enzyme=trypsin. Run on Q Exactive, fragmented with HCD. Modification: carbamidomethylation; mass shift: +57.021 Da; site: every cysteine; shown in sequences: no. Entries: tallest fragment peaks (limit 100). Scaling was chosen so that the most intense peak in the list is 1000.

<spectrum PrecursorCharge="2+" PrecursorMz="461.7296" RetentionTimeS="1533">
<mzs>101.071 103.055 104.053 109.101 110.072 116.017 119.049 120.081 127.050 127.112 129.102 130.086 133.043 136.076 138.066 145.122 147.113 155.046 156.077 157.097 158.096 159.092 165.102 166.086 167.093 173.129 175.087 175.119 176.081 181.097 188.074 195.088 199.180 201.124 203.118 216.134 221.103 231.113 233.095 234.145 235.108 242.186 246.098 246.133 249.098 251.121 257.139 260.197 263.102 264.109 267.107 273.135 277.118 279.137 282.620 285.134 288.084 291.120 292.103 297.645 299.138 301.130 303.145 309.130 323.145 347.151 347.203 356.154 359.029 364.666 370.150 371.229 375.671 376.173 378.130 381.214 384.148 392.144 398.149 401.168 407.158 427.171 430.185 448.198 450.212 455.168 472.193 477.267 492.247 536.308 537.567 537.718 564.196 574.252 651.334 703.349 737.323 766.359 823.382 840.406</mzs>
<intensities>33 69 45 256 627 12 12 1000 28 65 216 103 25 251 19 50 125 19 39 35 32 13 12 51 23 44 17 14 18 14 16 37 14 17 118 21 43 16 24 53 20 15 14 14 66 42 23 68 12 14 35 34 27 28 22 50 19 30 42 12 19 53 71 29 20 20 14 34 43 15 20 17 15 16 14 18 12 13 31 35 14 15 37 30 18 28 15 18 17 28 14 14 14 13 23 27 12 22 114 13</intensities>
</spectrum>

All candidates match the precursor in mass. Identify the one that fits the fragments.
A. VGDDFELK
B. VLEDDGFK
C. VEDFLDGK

Which one? A, VGDDFELK.

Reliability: 0.99
Interpreted peaks:
147.113 y1 +K
260.197 y2 +L
536.308 y4 +FE
651.334 y5 +D
766.359 y6 +D
823.382 y7 +G
157.097 b2 +VG
130.086 y1-NH3
242.186 y2-H2O
371.229 y3-H2O
129.102 a2
288.084 GDD internal
378.130 DDF internal
392.144 DFE internal
120.081 imm F